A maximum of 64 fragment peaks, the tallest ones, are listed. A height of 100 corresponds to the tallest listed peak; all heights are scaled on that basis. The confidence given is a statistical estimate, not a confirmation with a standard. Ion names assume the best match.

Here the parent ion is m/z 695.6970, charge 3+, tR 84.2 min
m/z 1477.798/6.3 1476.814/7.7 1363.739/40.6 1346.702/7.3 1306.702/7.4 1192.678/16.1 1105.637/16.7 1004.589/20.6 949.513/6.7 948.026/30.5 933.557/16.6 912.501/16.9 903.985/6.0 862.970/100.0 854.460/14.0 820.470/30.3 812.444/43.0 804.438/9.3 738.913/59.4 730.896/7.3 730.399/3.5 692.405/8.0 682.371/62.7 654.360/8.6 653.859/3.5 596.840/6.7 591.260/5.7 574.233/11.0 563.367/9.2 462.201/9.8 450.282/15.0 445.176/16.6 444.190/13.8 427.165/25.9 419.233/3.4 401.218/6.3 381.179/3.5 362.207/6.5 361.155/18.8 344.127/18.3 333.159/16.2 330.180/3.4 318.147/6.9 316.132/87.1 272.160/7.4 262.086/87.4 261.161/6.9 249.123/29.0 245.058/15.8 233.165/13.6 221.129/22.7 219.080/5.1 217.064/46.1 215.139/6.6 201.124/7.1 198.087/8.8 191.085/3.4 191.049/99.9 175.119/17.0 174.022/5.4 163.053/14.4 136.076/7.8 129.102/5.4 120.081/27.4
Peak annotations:
y(1): 175.119
y(3): 450.282
y(4): 563.367
y(5): 692.405
y(6): 820.470
y(7): 933.557
y(8): 1004.589
y(9): 1105.637
y(10): 1192.678
y(10)²⁺: 596.840
y(11): 1306.702
y(11)²⁺: 653.859
y(12): 1363.739
y(12)²⁺: 682.371
y(13): 1476.814
y(13)²⁺: 738.913
y(14)²⁺: 812.444
y(15)²⁺: 862.970
y(16)²⁺: 912.501
y(17)²⁺: 948.026
b(1): 191.049
b(2): 262.086
b(3): 361.155
b(4): 462.201
y(12)-NH3: 1346.702
y(13)-NH3²⁺: 730.399
y(15)-NH3²⁺: 854.460
y(16)-NH3²⁺: 903.985
b(2)-CH4SO: 198.087
b(4)-H2O: 444.190
b(5)-H2O: 591.260
a(1): 163.053
a(3): 333.159
internal VT: 201.124
internal TF-CO: 221.129
internal FI-CO: 233.165
internal TF: 249.123
internal FI: 261.161
internal AVT: 272.160
internal TFI: 362.207
immonium F: 120.081
Interpretation: (+43.01)-M(+15.99)AVTFIGNSTAIQELFKR [99%]
Mods: carbamylation on the N-terminus and oxidation on M1 | Elemental formula: C92H149N25O28S | Error: -1.6 ppm | Explained intensity: 75% | Cleavages seen: 16 of 17 | Source protein: Tubulin beta chain (TUBB, P07437) | Taxon: Homo sapiens | Observed mass: 2084.069 Da

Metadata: The sample is from Homo sapiens. Tryptic digests of Jurkat lysates; K-GG peptide immunoprecipitation with crosslinked antibody; offline basic reversed-phase fractionation (8 fractions) for SILAC samples; LC-MS/MS on Q Exactive. The sample: strain: Jurkat; extract: K-GG peptide immunoprecipitation; method: SILAC triple labelling (light/medium/heavy), basic reversed-phase fractionation; fraction: basic reversed-phase fraction 5. The protease here was trypsin. Note that fragmentation was by HCD.